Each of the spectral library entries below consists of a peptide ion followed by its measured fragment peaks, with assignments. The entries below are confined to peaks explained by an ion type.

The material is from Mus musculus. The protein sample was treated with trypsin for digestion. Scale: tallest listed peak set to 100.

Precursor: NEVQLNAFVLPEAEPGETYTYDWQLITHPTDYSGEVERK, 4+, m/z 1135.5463
110.07 | 11% <imm. H>
120.08 | 29% <imm. F>
136.08 | 29% <imm. Y>
155.08 | 12% <PG internal>
159.09 | 16% <imm. W>
199.11 | 21% <PT internal>
216.10 | 16% <a2>
226.08 | 10% <b2-18>
227.10 | 68% <PE internal>
228.13 | 10% <VQ internal>
244.09 | 50% <b2>
284.12 | 28% <EPG internal>
298.14 | 71% <PEA internal>
303.21 | 10% <y2>
333.15 | 11% <NAF internal>
343.16 | 39% <b3>
411.22 | 10% <LPEA internal>
427.18 | 92% <PEAE internal>
471.22 | 16% <b4>
584.30 | 21% <b5>
752.36 | 23% <b7-17>
769.39 | 40% <b7>
899.43 | 24% <b8-17>
916.45 | 29% <b8>
967.48 | 28% <y8>
995.79 | 53% <y25^3>
998.49 | 35% <b9-17>
1015.52 | 38% <b9>
1030.02 | 17% <y17^2>
1087.53 | 14% <y18^2>
1111.58 | 17% <b10-17>
1128.61 | 31% <b10>
1137.85 | 21% <y29^3>
1169.06 | 16% <y19^2>
1219.59 | 24% <y20^2>
1280.61 | 63% <y11>
1301.12 | 21% <y21^2>
1351.64 | 21% <y22^2>
1417.67 | 18% <y12>
1484.19 | 10% <y25-18^2>
1493.19 | 100% <y25^2>
1518.72 | 21% <y13>
Match probability: 99%

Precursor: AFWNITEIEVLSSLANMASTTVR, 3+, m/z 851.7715
102.06 | 14% <imm. E>
104.05 | 14% <imm. M>
120.08 | 83% <imm. F>
159.09 | 59% <imm. W>
175.12 | 49% <y1>
185.16 | 13% <VL-28 internal>
191.12 | 27% <a2>
200.14 | 15% <NI-28 internal>
201.12 | 21% <LS internal>
213.16 | 12% <VL internal>
215.14 | 13% <IT internal>
219.11 | 17% <b2>
228.13 | 21% <NI internal>
301.13 | 24% <WN internal>
344.18 | 11% <ITE internal>
375.23 | 13% <y3>
476.28 | 15% <y4>
563.31 | 53% <y5>
632.32 | 41% <b5>
634.35 | 68% <y6>
765.39 | 32% <y7>
862.41 | 17% <b7>
879.43 | 88% <y8>
933.45 | 15% <y9-17>
950.47 | 100% <y9>
975.48 | 23% <b8>
1063.54 | 26% <y10>
1104.54 | 32% <b9>
1150.59 | 18% <y11>
1203.60 | 26% <b10>
1220.61 | 12% <y12-17>
1237.63 | 38% <y12>
1350.70 | 17% <y13>
Match probability: 99%